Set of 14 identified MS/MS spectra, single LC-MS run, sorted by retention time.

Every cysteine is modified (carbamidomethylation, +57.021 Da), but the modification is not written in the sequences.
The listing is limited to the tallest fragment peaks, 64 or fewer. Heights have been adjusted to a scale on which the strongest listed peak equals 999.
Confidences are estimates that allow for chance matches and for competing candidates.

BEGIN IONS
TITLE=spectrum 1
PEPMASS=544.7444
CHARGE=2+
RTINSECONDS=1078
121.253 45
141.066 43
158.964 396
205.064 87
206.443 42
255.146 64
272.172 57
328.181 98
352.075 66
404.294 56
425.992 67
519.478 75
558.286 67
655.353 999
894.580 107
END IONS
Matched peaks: 141.066 is b2-CH4SO; 205.064 is b2; 255.146 is y2-NH3; 272.172 is y2; 328.181 is y6++; 655.353 is y6
Assignment: M[+15.9949]GGGDPATNPR - 90%
Elemental formula: C42H69N15O17S; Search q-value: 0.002; Precursor neutral mass: 1087.474 Da

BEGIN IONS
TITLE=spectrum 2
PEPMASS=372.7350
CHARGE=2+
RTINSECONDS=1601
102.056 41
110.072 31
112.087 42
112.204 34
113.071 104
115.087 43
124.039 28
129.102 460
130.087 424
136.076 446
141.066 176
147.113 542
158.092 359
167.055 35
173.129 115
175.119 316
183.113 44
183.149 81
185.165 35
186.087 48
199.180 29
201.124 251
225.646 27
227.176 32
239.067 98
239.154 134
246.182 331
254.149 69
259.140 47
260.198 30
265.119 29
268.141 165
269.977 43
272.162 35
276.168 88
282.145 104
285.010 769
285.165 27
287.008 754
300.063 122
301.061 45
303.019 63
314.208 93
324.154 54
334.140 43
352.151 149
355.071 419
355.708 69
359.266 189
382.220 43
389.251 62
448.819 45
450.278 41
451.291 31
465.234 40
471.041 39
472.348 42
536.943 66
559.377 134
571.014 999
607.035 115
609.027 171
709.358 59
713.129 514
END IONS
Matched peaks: 129.102 is y1-H2O; 130.087 is y1-NH3; 147.113 is y1; 158.092 is a2; 186.087 is b2; 246.182 is y2; 254.149 is int(ASL-H2O); 272.162 is int(ASL); 314.208 is int(SLL); 359.266 is y3; 472.348 is y4; 559.377 is y5
Assignment: NASLLVK - 95%
Elemental formula: C33H61N9O10; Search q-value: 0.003; Precursor neutral mass: 743.455 Da

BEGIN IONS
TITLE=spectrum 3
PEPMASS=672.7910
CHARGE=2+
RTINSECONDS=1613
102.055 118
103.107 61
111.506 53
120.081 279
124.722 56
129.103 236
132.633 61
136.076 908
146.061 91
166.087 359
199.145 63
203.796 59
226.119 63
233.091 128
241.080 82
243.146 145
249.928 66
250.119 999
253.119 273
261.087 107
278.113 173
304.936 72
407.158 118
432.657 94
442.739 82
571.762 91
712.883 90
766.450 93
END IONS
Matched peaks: 102.055 is imm. E; 120.081 is imm. F; 136.076 is imm. Y; 166.087 is y1; 243.146 is int(NK); 250.119 is a2; 253.119 is y2; 261.087 is b2-NH3; 278.113 is b2; 407.158 is b3
Assignment: NYEEENKNASF - 90%
Elemental formula: C57H81N15O23; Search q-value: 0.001; Precursor neutral mass: 1343.567 Da

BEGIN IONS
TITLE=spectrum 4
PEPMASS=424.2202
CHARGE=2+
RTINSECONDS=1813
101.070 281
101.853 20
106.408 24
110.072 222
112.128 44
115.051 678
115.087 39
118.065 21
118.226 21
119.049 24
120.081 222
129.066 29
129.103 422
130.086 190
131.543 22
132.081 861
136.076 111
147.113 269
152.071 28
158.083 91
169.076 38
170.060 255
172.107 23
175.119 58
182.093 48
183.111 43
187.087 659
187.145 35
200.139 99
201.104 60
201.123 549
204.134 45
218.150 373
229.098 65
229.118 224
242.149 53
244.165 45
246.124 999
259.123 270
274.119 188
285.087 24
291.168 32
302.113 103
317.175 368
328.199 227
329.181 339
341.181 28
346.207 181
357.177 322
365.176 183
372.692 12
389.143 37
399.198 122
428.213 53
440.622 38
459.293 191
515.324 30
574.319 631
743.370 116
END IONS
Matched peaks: 101.070 is imm. Q; 129.103 is y1-H2O; 130.086 is y1-NH3; 147.113 is y1; 200.139 is y2-H2O; 201.123 is y2-NH3; 218.150 is y2; 246.124 is a2; 274.119 is b2; 328.199 is y3-H2O; 329.181 is y3-NH3; 346.207 is y3; 357.177 is int(DIQ); 389.143 is b3; 428.213 is int(DIQA); 459.293 is y4; 574.319 is y5; 743.370 is y6-NH3
Assignment: SWDIQAK - 99%
Elemental formula: C38H58N10O12; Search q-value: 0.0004; Precursor neutral mass: 846.426 Da

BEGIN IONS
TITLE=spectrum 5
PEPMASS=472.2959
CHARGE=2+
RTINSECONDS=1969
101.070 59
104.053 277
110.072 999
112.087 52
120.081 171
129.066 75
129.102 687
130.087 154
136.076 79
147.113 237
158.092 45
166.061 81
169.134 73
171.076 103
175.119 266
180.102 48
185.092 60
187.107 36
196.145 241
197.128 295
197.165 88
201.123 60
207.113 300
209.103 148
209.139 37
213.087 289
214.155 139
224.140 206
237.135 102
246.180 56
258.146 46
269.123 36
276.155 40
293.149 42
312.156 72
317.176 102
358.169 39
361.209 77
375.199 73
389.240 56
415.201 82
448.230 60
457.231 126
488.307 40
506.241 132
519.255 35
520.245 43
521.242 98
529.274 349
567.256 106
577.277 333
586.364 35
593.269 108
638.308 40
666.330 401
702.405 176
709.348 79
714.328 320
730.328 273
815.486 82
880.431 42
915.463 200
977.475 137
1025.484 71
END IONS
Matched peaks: 129.102 is y1-H2O; 130.087 is y1-NH3; 147.113 is y1; 246.180 is y2; 488.307 is y4; 702.405 is y6; 815.486 is y7
Assignment: KIVDEIVK - 90%
Elemental formula: C43H78N10O13; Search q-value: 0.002; Precursor neutral mass: 942.577 Da
Looks chimeric with: QLM[+15.9949]PDVHAMAER, charge 3, m/z 471.89; its peaks: 175.119 is y1; 375.199 is y3; 506.241 is y4; 577.277 is y5; 1025.484 is y9

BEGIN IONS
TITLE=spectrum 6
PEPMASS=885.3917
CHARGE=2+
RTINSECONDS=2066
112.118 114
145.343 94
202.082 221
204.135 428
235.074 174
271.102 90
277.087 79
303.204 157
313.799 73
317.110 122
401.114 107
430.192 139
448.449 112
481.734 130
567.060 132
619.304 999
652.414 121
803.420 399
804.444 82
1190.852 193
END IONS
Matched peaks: 202.082 is b2; 204.135 is y2; 235.074 is int(SM[+15.9949]); 271.102 is b3-H2O; 277.087 is int(M[+15.9949]E); 303.204 is y3; 317.110 is int(SND); 430.192 is int(ISND); 619.304 is y6; 803.420 is y8
Assignment: NSSM[+15.9949]EECIAISNDVGK - 90%
Elemental formula: C69H116N20O30S2; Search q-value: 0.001; Precursor neutral mass: 1768.769 Da

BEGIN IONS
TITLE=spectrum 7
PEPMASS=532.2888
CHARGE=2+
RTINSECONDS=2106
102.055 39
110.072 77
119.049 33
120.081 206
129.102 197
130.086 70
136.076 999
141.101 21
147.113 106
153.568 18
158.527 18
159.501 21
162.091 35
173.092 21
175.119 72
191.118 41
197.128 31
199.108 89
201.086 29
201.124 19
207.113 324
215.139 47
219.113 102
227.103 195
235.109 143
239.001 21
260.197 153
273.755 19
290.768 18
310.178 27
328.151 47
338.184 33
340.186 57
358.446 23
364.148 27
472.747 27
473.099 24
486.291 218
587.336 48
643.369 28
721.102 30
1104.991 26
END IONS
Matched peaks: 102.055 is imm. E; 129.102 is y1-H2O; 130.086 is y1-NH3; 136.076 is imm. Y; 147.113 is y1; 173.092 is int(AE-CO); 197.128 is int(IT-H2O); 199.108 is int(TP); 201.086 is int(AE); 207.113 is a2; 215.139 is int(IT); 227.103 is int(PE); 235.109 is b2; 260.197 is y2; 328.151 is int(TPE); 340.186 is int(PEI); 364.148 is b3; 486.291 is y4; 587.336 is y5
Assignment: YAEITPEIK - 99%
Elemental formula: C49H78N10O16; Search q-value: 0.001; Precursor neutral mass: 1062.563 Da

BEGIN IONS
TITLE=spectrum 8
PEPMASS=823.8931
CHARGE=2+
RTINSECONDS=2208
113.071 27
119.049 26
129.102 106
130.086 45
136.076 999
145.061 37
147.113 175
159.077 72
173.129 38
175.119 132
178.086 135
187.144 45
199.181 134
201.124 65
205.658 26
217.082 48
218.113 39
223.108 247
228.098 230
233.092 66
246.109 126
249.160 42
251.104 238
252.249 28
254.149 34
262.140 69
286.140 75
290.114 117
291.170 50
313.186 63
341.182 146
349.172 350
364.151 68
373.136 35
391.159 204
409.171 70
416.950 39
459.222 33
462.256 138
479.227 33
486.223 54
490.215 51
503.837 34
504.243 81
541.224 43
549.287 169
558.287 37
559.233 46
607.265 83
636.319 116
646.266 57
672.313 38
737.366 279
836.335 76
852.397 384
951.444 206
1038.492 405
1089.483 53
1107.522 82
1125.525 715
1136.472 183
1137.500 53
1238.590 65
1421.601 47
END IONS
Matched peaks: 129.102 is y1-H2O; 130.086 is y1-NH3; 136.076 is imm. Y; 145.061 is int(SG); 147.113 is y1; 159.077 is int(GT); 173.129 is int(LS-CO); 201.124 is int(LS); 217.082 is int(DT); 223.108 is a2; 228.098 is int(SGT-H2O); 233.092 is b2-H2O; 246.109 is int(SGT); 251.104 is b2; 262.140 is y2; 290.114 is b3-H2O; 349.172 is y3; 391.159 is b4-H2O; 409.171 is b4; 462.256 is y4; 504.243 is b5-H2O; 549.287 is y5; 636.319 is y6; 737.366 is y7; 852.397 is y8; 1038.492 is y10; 1107.522 is y11-H2O; 1125.525 is y11
Assignment: YSGTLSSVDTSSISDK - 99%
Elemental formula: C68H111N17O30; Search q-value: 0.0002; Precursor neutral mass: 1645.772 Da

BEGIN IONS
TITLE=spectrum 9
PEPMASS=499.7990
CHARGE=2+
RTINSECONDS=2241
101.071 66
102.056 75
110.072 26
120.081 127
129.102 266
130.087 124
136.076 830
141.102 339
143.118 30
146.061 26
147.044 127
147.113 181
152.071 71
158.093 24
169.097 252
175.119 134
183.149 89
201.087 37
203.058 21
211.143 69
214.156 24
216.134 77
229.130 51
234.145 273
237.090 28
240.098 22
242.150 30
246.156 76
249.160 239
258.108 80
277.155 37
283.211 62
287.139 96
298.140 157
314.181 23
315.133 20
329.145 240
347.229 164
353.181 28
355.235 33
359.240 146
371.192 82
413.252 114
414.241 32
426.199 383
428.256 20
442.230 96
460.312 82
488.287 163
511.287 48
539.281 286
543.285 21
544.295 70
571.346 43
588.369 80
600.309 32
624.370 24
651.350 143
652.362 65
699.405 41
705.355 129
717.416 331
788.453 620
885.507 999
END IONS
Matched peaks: 101.071 is imm. Q; 102.056 is imm. E; 129.102 is y1-H2O; 130.087 is y1-NH3; 141.102 is int(PA-CO); 147.113 is y1; 169.097 is int(PA); 183.149 is a2; 201.087 is int(AE); 211.143 is b2; 214.156 is int(QI-CO); 216.134 is y2-H2O; 234.145 is y2; 240.098 is int(EQ-H2O); 242.150 is int(QI); 258.108 is int(EQ); 298.140 is int(PAE); 329.145 is int(AEQ); 347.229 is y3; 353.181 is int(EQI-H2O); 355.235 is int(QIL); 371.192 is int(EQI); 426.199 is int(PAEQ); 442.230 is int(AEQI); 460.312 is y4; 511.287 is a5; 539.281 is b5; 571.346 is y5-NH3; 588.369 is y5; 624.370 is a6; 652.362 is b6; 699.405 is y6-H2O; 717.416 is y6; 788.453 is y7; 885.507 is y8
Assignment: IPAEQILSK - 99%
Elemental formula: C45H79N11O14; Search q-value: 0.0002; Precursor neutral mass: 997.583 Da

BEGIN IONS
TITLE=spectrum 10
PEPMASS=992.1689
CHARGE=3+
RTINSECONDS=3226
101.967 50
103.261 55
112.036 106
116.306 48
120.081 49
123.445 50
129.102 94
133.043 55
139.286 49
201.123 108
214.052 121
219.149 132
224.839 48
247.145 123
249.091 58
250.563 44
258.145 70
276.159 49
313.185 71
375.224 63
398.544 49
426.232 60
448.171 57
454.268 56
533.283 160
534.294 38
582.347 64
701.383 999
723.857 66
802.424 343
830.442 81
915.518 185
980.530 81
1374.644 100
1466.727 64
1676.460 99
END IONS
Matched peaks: 129.102 is y1-H2O; 133.043 is imm. C(cam); 201.123 is int(IS); 249.091 is b2; 258.145 is y2-H2O; 276.159 is y2; 313.185 is b3-CH4SO; 375.224 is y3; 426.232 is int(PAGTV); 454.268 is int(PGSVI); 533.283 is y5; 701.383 is y7; 802.424 is y8; 830.442 is b8; 915.518 is y9; 1374.644 is y14
Assignment: TM[+15.9949]KPGSVIVDISIDQGGNCALTPAGTVEK - 90%
Elemental formula: C125H212N34O45S2; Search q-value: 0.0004; Precursor neutral mass: 2973.485 Da

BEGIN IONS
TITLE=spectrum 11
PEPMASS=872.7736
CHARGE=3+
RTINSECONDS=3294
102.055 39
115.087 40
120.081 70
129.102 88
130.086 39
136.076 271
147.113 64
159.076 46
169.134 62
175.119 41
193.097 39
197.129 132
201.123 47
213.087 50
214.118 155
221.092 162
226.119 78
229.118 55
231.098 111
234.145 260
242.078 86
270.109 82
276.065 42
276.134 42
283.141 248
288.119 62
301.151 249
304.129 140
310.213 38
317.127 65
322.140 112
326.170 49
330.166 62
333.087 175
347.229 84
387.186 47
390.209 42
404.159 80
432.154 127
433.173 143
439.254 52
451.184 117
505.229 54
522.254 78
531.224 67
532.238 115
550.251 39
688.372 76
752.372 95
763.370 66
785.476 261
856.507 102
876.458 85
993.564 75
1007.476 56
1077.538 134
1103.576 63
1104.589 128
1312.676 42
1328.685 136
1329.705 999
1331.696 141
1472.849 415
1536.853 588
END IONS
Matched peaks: 102.055 is imm. E; 129.102 is y1-H2O; 130.086 is y1-NH3; 136.076 is imm. Y; 147.113 is y1; 193.097 is a2; 221.092 is b2; 234.145 is y2; 270.109 is int(GTE-H2O); 288.119 is int(GTE); 304.129 is b3-H2O; 310.213 is int(PVL); 317.127 is int(CGV); 322.140 is b3; 326.170 is int(PVE); 330.166 is int(TEV); 333.087 is int(DCG); 347.229 is y3; 387.186 is int(GTEV); 432.154 is int(VDCG); 433.173 is b4-H2O; 439.254 is int(PVEI); 451.184 is b4; 522.254 is a5; 532.238 is b5-H2O; 550.251 is b5; 785.476 is y7; 856.507 is y8; 993.564 is y9; 1472.849 is y14-CH4SO; 1536.853 is y14
Assignment: YGTEVVDCGVPVLSM[+15.9949]HAPVEIISK - 90%
Elemental formula: C115H186N28O37S2; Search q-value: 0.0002; Precursor neutral mass: 2615.299 Da

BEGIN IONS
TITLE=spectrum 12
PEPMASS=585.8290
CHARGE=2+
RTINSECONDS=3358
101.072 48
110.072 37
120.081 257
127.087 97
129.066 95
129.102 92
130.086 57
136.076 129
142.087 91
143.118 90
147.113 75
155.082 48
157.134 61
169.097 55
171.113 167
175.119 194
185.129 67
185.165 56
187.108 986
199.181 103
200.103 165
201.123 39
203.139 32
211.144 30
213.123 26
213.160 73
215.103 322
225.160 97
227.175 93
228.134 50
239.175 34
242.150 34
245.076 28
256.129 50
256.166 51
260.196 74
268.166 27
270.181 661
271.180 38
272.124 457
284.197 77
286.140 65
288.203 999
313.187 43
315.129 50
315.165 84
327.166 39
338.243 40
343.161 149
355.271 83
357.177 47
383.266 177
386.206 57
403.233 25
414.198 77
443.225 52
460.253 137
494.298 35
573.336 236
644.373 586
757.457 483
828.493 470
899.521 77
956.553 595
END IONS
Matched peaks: 101.072 is int(GA-CO); 129.066 is int(GA); 143.118 is int(LG-CO); 157.134 is int(AL-CO); 171.113 is int(LG); 175.119 is y1; 185.129 is int(AL); 187.108 is a2; 200.103 is int(GAA); 215.103 is b2; 228.134 is int(VGA); 242.150 is int(ALG); 256.166 is int(AAL); 271.180 is y2-NH3; 272.124 is b3; 286.140 is int(LGD); 288.203 is y2; 313.187 is int(GAAL); 315.165 is a4; 343.161 is b4; 357.177 is int(ALGD); 386.206 is y3-NH3; 403.233 is y3; 414.198 is b5; 443.225 is y4-NH3; 460.253 is y4; 573.336 is y5; 644.373 is y6; 757.457 is y7; 828.493 is y8; 956.553 is y10
Assignment: DVGAALALGDLR - 99%
Elemental formula: C50H87N15O17; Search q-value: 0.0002; Precursor neutral mass: 1169.643 Da

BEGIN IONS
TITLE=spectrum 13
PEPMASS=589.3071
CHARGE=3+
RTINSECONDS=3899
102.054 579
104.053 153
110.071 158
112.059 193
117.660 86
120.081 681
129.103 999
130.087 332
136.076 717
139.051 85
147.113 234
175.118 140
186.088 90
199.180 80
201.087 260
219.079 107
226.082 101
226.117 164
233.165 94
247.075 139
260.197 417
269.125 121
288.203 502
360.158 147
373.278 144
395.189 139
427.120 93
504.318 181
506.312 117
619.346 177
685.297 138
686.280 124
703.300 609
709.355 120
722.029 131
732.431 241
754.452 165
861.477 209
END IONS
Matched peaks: 102.054 is a1; 104.053 is imm. M; 129.103 is y1-H2O; 130.087 is y1-NH3; 136.076 is imm. Y; 147.113 is y1; 186.088 is int(NA); 201.087 is int(AE); 219.079 is int(DM-CO); 226.082 is b2-H2O; 247.075 is int(DM); 260.197 is y2; 360.158 is int(LDM); 373.278 is y3; 504.318 is y4; 619.346 is y5; 703.300 is b6-H2O; 732.431 is y6; 861.477 is y7
Assignment: ENADKYIAELDMLLK - 99%
Elemental formula: C78H128N18O26S; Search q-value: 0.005; Precursor neutral mass: 1764.899 Da

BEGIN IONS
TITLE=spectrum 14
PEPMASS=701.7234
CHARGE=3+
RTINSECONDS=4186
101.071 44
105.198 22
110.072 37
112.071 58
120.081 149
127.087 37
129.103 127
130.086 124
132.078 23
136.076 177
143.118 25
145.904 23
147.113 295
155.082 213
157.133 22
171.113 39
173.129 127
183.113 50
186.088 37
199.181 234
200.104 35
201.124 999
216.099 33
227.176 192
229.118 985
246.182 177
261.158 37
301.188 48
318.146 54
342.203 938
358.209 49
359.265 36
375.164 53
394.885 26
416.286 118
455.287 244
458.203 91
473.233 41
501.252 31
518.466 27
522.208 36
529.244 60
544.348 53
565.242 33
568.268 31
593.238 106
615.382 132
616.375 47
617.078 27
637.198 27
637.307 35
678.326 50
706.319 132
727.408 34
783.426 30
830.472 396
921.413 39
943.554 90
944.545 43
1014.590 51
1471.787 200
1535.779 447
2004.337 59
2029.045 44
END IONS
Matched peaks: 101.071 is imm. Q; 127.087 is int(PG-CO); 129.103 is y1-H2O; 130.086 is y1-NH3; 136.076 is imm. Y; 143.118 is int(GL-CO); 147.113 is y1; 155.082 is int(PG); 171.113 is int(GL); 186.088 is int(QG); 199.181 is int(II-CO); 200.104 is int(QA); 201.124 is a2; 216.099 is int(SQ); 227.176 is int(II); 229.118 is b2; 246.182 is y2; 318.146 is int(PGY); 342.203 is b3; 359.265 is y3; 375.164 is int(PGYG); 416.286 is y4; 455.287 is b4; 544.348 is y5; 593.238 is int(PGYGM[+15.9949]A); 615.382 is y6; 830.472 is y8; 943.554 is y9; 1014.590 is y10; 1471.787 is y15-CH4SO; 1535.779 is y15
Assignment: DIIIIPGYGM[+15.9949]ALSQAQGLVK - 99%
Elemental formula: C95H159N23O28S; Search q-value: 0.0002; Precursor neutral mass: 2102.148 Da

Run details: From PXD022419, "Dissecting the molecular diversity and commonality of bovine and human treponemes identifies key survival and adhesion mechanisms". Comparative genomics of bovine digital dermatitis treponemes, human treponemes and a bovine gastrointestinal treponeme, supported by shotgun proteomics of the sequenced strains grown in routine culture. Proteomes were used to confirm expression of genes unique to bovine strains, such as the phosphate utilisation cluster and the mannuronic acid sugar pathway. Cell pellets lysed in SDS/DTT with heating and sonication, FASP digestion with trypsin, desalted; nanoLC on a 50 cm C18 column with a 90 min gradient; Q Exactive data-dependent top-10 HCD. Sample details: organism: Treponema pedis; material: cell pellet. The digesting enzyme was trypsin. Spectra from Q Exactive.